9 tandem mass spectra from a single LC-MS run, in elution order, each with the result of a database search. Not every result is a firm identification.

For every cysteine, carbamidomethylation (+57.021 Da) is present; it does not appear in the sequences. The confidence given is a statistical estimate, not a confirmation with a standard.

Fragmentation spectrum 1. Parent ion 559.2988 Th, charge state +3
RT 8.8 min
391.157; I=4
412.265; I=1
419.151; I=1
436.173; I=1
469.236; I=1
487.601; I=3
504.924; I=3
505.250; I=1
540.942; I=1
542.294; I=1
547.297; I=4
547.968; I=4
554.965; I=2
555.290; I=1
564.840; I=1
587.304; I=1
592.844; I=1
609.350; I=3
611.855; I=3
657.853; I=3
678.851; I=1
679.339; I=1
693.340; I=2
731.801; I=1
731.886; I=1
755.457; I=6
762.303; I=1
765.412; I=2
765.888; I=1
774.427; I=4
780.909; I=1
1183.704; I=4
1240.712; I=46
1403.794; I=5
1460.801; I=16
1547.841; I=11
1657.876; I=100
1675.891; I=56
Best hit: QSGYGGQTKPIFHKK, 0.90
Source protein: 60S ribosomal protein L44-like (LOC104219623, A0A1U7VKU7)
Assignments: 412.265 [y3]; 419.151 [b4-NH3]; 611.855 [y11-H2O^2+]; 762.303 [b8-NH3]; 765.412 [y14-H2O^2+]; 774.427 [y14^2+]; 1183.704 [y10]; 1240.712 [y11]; 1403.794 [y12]; 1460.801 [y13]; 1547.841 [y14]; 1675.891 [p]

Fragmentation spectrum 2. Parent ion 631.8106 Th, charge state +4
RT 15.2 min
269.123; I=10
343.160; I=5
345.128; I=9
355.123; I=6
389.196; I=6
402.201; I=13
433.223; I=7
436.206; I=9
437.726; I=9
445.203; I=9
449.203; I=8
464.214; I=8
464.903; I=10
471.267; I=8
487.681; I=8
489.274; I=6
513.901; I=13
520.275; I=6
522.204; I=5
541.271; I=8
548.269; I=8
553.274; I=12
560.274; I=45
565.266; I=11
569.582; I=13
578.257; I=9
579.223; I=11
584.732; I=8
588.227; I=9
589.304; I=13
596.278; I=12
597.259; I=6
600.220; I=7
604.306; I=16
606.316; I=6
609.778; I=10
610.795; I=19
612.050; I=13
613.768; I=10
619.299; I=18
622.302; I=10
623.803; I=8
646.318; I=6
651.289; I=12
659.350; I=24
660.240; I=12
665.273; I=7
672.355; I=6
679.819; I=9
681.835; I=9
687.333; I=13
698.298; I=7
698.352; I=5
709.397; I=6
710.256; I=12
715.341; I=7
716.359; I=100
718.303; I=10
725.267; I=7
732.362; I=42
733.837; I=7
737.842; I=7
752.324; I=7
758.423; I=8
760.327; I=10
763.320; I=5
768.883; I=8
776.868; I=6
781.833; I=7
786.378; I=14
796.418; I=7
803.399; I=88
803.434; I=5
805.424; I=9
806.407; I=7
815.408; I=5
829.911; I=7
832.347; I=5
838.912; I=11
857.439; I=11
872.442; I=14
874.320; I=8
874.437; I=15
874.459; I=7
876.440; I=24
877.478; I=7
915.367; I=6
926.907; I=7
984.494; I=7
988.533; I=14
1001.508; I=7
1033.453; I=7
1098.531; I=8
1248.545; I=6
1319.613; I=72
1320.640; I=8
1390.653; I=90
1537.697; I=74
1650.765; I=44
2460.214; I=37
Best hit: VKADRDESSPYAAM[+15.9949]LAAQDVSQR, 0.90
Assignments: 343.160 [int QDV]; 402.201 [y7^2+]; 437.726 [y8^2+]; 471.267 [y4-H2O]; 489.274 [y4]; 604.306 [y5]; 687.333 [b13-NH3^2+]; 715.341 [y6-NH3]; 732.362 [y6]; 768.883 [y14^2+]; 786.378 [y7-NH3]; 803.399 [y7]; 874.437 [y8]; 1319.613 [b12]; 1390.653 [b13]; 1537.697 [b14]; 1650.765 [b15]

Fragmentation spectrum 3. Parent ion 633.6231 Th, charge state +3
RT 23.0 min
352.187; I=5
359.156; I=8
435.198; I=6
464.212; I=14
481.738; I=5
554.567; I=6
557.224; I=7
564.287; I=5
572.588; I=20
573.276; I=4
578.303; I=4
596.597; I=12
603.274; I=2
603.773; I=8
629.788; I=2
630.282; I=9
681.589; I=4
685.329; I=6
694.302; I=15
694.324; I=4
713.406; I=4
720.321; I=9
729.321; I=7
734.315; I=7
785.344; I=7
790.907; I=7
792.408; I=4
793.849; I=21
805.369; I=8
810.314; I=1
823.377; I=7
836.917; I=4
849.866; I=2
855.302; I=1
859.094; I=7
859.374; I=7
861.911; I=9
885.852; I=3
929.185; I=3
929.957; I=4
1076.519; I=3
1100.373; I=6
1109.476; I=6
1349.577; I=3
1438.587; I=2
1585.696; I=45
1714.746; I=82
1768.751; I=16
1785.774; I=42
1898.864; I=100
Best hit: LAEQAERYDEMVDAMK, 0.90
Assignments: 435.198 [int RYD]; 464.212 [y4]; 603.274 [b10^2+]; 694.324 [y6]; 720.321 [y12-H2O^2+]; 729.321 [y12^2+]; 1585.696 [y13]; 1714.746 [y14]; 1768.751 [y15-NH3]; 1785.774 [y15]; 1898.864 [p]

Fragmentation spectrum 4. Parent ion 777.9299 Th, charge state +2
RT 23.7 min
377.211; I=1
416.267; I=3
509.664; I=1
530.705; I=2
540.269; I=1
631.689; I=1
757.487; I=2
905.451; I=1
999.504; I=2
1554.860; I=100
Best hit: RGDTPILVATDVAAR, 0.60 / anything else, 0.40
Assignments: 377.211 [b7^2+]; 416.267 [y4]; 1554.860 [p]

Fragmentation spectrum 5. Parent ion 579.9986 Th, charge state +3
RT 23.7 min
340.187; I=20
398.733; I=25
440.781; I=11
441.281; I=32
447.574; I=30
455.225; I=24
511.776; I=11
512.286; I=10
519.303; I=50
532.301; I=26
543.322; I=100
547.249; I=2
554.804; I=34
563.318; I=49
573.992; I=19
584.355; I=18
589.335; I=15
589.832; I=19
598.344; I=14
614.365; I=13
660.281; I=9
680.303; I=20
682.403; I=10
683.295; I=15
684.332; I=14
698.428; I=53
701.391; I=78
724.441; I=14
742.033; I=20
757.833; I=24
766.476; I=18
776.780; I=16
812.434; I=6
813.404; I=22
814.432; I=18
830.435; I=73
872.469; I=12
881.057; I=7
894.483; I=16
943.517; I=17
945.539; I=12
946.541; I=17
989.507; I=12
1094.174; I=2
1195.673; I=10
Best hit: KIIGATNPLESAPGTIR, 0.45 / KLIGATNPLESAPGTIR, 0.45
Assignments for the first candidate: 340.187 [int PLE]; 511.776 [y10-H2O^2+]; 512.286 [y10-NH3^2+]; 519.303 [b10^2+]; 543.322 [y5]; 573.992 [p-H2O^3+]; 589.335 [b12-H2O^2+]; 589.832 [b12-NH3^2+]; 598.344 [b12^2+]; 614.365 [y6]; 698.428 [b7]; 701.391 [y7]; 812.434 [y8-H2O]; 813.404 [y8-NH3]; 830.435 [y8]; 943.517 [y9]; 1195.673 [b12]

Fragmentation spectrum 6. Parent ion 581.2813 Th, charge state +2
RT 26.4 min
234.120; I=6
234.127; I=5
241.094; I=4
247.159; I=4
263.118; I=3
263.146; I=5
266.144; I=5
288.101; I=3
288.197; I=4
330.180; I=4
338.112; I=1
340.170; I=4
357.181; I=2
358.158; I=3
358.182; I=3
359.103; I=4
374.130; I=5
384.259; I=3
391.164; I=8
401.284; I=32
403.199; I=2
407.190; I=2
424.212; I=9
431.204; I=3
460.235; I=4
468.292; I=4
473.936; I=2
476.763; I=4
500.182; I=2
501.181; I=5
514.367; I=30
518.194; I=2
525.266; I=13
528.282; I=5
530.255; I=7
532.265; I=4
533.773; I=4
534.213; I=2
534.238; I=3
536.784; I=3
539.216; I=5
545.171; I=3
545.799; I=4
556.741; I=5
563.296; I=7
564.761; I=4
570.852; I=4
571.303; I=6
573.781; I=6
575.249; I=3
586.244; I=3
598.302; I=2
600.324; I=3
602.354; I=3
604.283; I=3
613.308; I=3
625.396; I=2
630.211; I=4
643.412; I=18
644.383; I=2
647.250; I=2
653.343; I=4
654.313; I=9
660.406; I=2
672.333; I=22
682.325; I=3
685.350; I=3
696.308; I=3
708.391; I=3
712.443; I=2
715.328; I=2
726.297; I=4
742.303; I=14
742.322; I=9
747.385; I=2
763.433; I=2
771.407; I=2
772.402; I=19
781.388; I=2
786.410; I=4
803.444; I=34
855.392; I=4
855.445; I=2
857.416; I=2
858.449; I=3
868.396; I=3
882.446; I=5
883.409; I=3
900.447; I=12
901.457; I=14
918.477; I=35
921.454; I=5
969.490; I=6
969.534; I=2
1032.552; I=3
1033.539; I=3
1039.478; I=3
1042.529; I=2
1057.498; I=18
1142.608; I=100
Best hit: NFEVFTNYK, 0.85 / anything else, 0.15
Assignments: 234.127 [a2]; 374.130 [b3-NH3]; 391.164 [b3]; 407.190 [y3-NH3]; 424.212 [y3]; 525.266 [y4]; 654.313 [y5-H2O]; 672.333 [y5]; 771.407 [y6]; 882.446 [y7-H2O]; 883.409 [y7-NH3]; 900.447 [y7]; 901.457 [y7 13C]
Further peaks fit a co-eluting peptide: QLDCEILIR (2+, m/z 580.31): 401.284 [y3]; 514.367 [y4]; 643.412 [y5]; 803.444 [y6]; 918.477 [y7]

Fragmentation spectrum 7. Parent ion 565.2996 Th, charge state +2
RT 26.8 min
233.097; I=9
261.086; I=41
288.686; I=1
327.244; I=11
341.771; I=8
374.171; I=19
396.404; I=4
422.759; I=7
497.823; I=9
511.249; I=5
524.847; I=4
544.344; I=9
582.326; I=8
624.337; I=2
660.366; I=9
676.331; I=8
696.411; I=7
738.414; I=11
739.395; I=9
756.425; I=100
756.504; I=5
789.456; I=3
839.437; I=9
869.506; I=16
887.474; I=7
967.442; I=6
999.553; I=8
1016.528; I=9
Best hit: MEIPDGLQVK, 0.90
Assignments: 233.097 [a2]; 261.086 [b2]; 374.171 [b3]; 511.249 [int PDGLQ]; 544.344 [y5]; 738.414 [y7-H2O]; 739.395 [y7-NH3]; 756.425 [y7]; 869.506 [y8]

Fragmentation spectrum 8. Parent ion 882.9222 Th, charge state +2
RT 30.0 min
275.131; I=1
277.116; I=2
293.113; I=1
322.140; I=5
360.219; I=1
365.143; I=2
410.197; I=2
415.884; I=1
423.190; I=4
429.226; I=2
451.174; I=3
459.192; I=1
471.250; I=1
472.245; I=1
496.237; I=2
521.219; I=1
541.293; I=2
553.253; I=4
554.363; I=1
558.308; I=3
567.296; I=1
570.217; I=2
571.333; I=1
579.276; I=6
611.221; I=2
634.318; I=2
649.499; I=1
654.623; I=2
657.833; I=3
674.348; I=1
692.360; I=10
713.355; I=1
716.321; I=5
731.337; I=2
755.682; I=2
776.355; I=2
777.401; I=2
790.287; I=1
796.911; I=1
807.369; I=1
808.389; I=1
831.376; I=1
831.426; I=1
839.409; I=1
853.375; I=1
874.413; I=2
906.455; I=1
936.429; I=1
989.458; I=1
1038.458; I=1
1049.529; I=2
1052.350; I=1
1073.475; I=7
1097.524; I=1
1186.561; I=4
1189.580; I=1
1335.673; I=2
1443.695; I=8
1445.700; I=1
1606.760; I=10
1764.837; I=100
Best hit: SAYEKLDEIYGSFDK, 0.99
Assignments: 322.140 [b3]; 423.190 [a4]; 451.174 [b4]; 496.237 [y4]; 521.219 [int DEIY]; 553.253 [y5]; 579.276 [b5]; 657.833 [y11^2+]; 674.348 [b6-H2O]; 692.360 [b6]; 713.355 [y12-H2O^2+]; 716.321 [y6]; 839.409 [y14^2+]; 874.413 [p-NH3^2+]; 936.429 [b8]; 1049.529 [b9]; 1073.475 [y9]; 1186.561 [y10]; 1443.695 [y12]; 1606.760 [y13]; 1764.837 [p]

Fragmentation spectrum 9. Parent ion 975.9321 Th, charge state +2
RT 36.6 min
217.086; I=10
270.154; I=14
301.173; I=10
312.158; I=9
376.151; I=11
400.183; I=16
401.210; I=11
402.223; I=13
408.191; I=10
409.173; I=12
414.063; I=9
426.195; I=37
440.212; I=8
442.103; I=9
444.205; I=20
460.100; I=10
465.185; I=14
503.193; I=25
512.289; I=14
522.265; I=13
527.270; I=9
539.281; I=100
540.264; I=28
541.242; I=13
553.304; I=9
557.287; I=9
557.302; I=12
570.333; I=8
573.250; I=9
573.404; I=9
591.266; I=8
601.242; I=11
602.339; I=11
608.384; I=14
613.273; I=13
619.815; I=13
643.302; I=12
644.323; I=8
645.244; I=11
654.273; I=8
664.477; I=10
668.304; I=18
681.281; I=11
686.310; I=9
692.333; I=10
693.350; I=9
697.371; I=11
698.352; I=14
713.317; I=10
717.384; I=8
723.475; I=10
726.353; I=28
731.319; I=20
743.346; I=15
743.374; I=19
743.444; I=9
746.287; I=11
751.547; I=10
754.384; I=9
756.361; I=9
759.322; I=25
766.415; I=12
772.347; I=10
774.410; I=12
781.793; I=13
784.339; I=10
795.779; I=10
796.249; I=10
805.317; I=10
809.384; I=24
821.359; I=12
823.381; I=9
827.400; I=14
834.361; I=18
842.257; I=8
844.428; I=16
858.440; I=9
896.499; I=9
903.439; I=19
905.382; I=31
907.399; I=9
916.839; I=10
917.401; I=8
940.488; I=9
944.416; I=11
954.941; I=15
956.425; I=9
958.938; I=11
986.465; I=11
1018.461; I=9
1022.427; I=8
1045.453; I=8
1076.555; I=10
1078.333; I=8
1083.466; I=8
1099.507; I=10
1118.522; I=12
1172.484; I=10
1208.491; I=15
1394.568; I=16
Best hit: DNLTLWTSDAQDQLDES, 0.90
Assignments: 217.086 [y2-H2O]; 426.195 [b4-H2O]; 444.205 [b4]; 539.281 [b5-H2O]; 540.264 [b5-NH3]; 557.287 [b5]; 573.250 [y5-H2O]; 591.266 [y5]; 726.353 [b6-NH3]; 743.374 [b6]; 827.400 [b7-NH3]; 834.361 [y7]; 844.428 [b7]; 905.382 [y8]; 1099.507 [b10-H2O]; 1208.491 [y11]; 1394.568 [y12]

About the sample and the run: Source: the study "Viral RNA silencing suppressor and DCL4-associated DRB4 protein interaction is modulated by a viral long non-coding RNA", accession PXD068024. Organism of origin: Nicotiana benthamiana. Agroinfiltrated leaves; biotin 200 µM for 6 h; RIPA lysis, desalting, streptavidin bead enrichment, on-bead trypsin digestion; nanoElute 2 with timsTOF Pro 2, DDA. Anti-Flag immunoprecipitation runs on Q Exactive Plus. Experimental condition: material: leaf; treatment: TurboID-EYFP-p14 (bait); extract: streptavidin enrichment of biotinylated proteins; dose: 200 µM biotin; time: 40 h post-infiltration plus 6 h biotin; method: timsTOF Pro 2, DDA. The peptides result from digestion with trypsin.